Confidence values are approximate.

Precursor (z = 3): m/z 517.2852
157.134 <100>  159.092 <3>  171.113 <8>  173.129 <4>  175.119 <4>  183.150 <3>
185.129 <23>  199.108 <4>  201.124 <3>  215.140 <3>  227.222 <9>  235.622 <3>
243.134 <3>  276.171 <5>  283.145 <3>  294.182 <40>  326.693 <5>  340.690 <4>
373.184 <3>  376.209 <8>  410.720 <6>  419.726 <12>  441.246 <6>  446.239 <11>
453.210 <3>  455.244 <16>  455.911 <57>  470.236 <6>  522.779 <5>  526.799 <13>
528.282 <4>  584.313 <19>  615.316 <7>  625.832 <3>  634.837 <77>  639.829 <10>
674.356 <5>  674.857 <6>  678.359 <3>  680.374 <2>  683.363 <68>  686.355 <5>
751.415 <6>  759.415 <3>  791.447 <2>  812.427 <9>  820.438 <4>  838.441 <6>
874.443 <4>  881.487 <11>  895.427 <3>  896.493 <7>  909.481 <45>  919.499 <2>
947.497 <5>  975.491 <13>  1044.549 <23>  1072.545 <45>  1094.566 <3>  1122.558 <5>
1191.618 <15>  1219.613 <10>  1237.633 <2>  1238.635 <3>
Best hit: ALPTDRPLASAYFK
Certainty: 99%
Calculated monoisotopic mass: 1548.8300 Da | Error: +2.4 ppm | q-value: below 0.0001 | Protein's organism: Danio rerio
Assignments: a2 157.134, int PT-CO 171.113, b2 185.129, int PT 199.108, y2-H2O 276.171, y2 294.182, int TDR 373.184, b7++ 376.209, y12+++ 455.911, int PTDR 470.236, y9++ 526.799, y4 528.282, y10++ 584.313, y5 615.316, y11-H2O++ 625.832, y11++ 634.837, y12-H2O++ 674.356, y12-NH3++ 674.857, int PTDRPL 680.374, y12++ 683.363, y6 686.355, b7 751.415, y8 896.493

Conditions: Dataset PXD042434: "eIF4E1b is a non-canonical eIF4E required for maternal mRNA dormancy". Organism of origin: Danio rerio. Peptides were produced with trypsin as the protease. Fragmentation mode: HCD.